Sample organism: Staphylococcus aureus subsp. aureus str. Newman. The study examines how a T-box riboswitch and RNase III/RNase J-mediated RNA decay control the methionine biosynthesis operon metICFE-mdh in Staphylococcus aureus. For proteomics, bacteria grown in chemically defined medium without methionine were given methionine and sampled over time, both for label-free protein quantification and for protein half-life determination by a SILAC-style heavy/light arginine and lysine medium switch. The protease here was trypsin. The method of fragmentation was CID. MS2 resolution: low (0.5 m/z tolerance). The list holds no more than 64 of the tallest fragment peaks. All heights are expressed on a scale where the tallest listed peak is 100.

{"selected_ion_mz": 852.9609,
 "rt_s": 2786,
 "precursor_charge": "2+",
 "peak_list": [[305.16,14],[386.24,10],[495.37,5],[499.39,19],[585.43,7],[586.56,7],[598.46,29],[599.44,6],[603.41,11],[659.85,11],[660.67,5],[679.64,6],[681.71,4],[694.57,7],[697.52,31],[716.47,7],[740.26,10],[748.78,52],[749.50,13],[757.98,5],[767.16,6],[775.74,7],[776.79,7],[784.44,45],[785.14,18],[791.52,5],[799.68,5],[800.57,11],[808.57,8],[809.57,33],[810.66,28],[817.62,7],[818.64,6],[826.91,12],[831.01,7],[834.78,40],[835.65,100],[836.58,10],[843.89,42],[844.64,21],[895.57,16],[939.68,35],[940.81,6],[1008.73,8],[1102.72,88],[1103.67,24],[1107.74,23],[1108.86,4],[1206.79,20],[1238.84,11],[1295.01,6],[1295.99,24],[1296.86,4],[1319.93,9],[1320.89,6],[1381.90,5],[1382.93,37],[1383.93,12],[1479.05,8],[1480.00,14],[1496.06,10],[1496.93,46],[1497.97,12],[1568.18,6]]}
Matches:
1) HANSGK[Label:13C(6)15N(2)]YEIVVLSNR[Label:13C(6)15N(4)] (prob. 99%)
PTMs: a heavy SILAC label on K6 and a heavy SILAC label on R15 | Calculated mass: 1703.9074 Da | Precursor error: -0.1 ppm | Matched intensity: 62% | Bond coverage: 12 of 14 | Protein: Universal stress protein family protein (NWMN_1600, A0A0H3K8R0) | Precursor neutral mass: 1703.907 Da | Residues the ladder does not order: S13-R15
Peak labels: 386.24 y3; 499.39 y4; 598.46 y5; 697.52 y6; 810.66 y7; 939.68 y8; 1102.72 y9; 1238.84 y10; 1295.99 y11; 1382.93 y12; 1496.93 y13; 784.44 y14²⁺; 603.41 b6; 895.57 b8; 1008.73 b9; 1107.74 b10; 1206.79 b11; 1319.93 b12; 679.64 y6-H2O; 1480.00 y13-NH3; 740.26 y13-H2O²⁺; 775.74 y14-H2O²⁺; 305.16 b3-H2O; 585.43 b6-H2O; 586.56 b6-NH3; 749.50 b7-NH3; 843.89 p-H2O²⁺; 599.44 y5 M+1; 940.81 y8 M+1; 1103.67 y9 M+1; 1108.86 b10 M+1; 1296.86 y11 M+1; 1320.89 b12 M+1; 1383.93 y12 M+1; 1497.97 y13 M+1